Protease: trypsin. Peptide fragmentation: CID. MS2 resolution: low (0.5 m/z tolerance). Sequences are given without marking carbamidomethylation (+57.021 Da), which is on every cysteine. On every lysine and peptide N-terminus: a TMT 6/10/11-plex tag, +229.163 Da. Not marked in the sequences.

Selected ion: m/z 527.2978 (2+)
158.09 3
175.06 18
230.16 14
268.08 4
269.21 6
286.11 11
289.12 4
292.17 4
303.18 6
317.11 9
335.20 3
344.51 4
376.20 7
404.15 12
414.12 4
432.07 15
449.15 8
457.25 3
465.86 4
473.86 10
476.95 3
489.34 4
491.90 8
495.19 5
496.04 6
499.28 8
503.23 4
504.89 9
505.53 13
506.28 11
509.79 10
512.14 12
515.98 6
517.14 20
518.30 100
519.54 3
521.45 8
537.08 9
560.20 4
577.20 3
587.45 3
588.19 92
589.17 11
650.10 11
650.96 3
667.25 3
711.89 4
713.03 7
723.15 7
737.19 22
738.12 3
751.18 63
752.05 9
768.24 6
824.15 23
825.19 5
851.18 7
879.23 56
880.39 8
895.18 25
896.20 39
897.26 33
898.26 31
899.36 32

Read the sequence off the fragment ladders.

For the precursor at m/z 527.2978 in charge state 2+, the neutral mass is 1052.581 Da.

y ions, from the C-terminus, starting at water plus a proton (19.018):
y1 175.06: +156.04 = R
y2 303.18: +128.12 = Q
y4 537.08: +233.90 = a gap consistent with A + Y, or F + S, or H + P, or M(+15.99) + S
y5 650.10: +113.02 = L/I
y6 737.19: +87.09 = S
From the end of the y ladder to the whole peptide (MH+): 316.40 = S with the terminal +229.16

From a start of one proton (1.007), the b ions read from the N-terminal end:
b1 317.11: +316.10 = S with the terminal +229.16
b2 404.15: +87.04 = S
b3 517.14: +112.99 = L/I
b4 588.19: +71.05 = A
b5 751.18: +162.99 = Y
b6 879.23: +128.05 = Q
Last b ion to MH+ minus water: 156.35 = R

This spectrum was matched to SSLAYQR, which has a computed mass of 1052.582 Da. The steps do not tell L from I, so the letters chosen there are not shown by the ladders.

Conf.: 0.99
Labelled peaks:
- y1, 175.06
- y2-NH3, 286.11
- a1, 289.12
- y2, 303.18
- b1, 317.11
- a2, 376.20
- b2, 404.15
- b3-H2O, 499.28
- b3, 517.14
- p-H2O 2+, 518.30
- y4, 537.08
- a4, 560.20
- b4, 588.19
- b4 13C, 589.17
- y5, 650.10
- y5 13C, 650.96
- y6, 737.19
- y6 13C, 738.12
- b5, 751.18
- b5 13C, 752.05
- b6, 879.23
- b6 13C, 880.39